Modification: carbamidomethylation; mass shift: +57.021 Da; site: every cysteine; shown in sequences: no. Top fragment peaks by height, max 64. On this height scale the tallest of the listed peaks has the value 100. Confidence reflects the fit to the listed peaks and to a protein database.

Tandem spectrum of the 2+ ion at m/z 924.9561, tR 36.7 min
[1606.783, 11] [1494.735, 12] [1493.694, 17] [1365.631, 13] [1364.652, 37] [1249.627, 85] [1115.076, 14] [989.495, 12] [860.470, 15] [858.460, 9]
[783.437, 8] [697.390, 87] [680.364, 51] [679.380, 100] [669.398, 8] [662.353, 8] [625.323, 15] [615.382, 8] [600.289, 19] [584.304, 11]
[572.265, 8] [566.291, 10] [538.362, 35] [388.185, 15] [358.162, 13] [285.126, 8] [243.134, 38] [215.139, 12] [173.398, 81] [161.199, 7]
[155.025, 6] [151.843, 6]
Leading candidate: IELEDPYENMGAQLVK (90%)
Modified residues: none
Precursor error: +0.1 ppm
Intensity explained: 35%
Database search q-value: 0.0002
Protein's organism: Ferrimicrobium acidiphilum
Cleavage: one end was not made by the enzyme
Order taken from the database: I1-E2, P6-E8, N9-M10, G11-K16
Identified fragments: 215.14 a2, 243.13 b2, 358.16 LED internal, 600.29 b5, 615.38 y6, 625.32 y11++, 860.47 y8, 1249.63 y11, 1364.65 y12, 1493.69 y13, 1606.78 y14

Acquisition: Sample origin: Ferrimicrobium acidiphilum DSM 19497. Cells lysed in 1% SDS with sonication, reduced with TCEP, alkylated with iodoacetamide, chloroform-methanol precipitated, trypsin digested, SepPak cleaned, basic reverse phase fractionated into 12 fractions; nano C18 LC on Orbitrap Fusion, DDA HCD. The sample: run type: fraction series; strain: DSM 19497; material: cells; fraction: basic reverse phase fraction 08. Digestion was done with trypsin. Measured on Orbitrap Fusion (HCD).